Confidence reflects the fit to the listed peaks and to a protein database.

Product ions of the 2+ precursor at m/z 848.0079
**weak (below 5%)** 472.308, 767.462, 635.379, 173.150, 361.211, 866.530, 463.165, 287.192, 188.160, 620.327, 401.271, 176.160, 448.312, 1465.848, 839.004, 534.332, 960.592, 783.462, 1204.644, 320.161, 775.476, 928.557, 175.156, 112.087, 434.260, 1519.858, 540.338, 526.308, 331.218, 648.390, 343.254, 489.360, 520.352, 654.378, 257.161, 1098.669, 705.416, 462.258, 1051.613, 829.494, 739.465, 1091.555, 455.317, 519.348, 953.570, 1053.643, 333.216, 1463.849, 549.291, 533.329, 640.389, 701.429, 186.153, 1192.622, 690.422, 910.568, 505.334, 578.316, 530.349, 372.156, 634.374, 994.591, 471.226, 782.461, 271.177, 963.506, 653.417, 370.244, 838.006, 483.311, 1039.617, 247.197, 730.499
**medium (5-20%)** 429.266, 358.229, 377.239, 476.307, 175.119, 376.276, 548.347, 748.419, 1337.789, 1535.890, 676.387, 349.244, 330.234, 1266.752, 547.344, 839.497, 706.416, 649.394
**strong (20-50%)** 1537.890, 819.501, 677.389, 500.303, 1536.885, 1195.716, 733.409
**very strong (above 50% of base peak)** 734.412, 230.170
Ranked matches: {"[+229.1629]-QAAPGLVQGLSGLVR": "99%"}
Modifications: a TMT 6/10/11-plex tag on the N-terminus
Formula: C72[13C]4H132N21[15N]O21
Calculated monoisotopic mass: 1694.0042 Da
Precursor error: -1.7 ppm
Share of listed intensity explained: 33%
Measured neutral mass: 1694.001 Da
Fragment annotation:
* 112.087 = imm. R-17
* 175.119 = y1
* 230.170 = intact tag
* 257.161 = y2-17
* 330.234 = a1
* 358.229 = b1
* 370.244 = y3-17
* 401.271 = a2
* 429.266 = b2
* 472.308 = a3
* 500.303 = b3
* 654.378 = b5
* 701.429 = y7
* 739.465 = a6
* 767.462 = b6
* 829.494 = y8
* 839.004 = prec-18^2+
* 839.497 = prec-17^2+
* 866.530 = b7
* 928.557 = y9
* 994.591 = b8
* 1051.613 = b9
* 1098.669 = y11
* 1195.716 = y12
* 1266.752 = y13
* 1337.789 = y14

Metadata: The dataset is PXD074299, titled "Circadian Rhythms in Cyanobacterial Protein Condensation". The analysed material came from Synechococcus elongatus PCC 7942 = FACHB-805. Proteolysis was carried out with trypsin. Data were collected with HCD fragmentation on Orbitrap Fusion Lumos.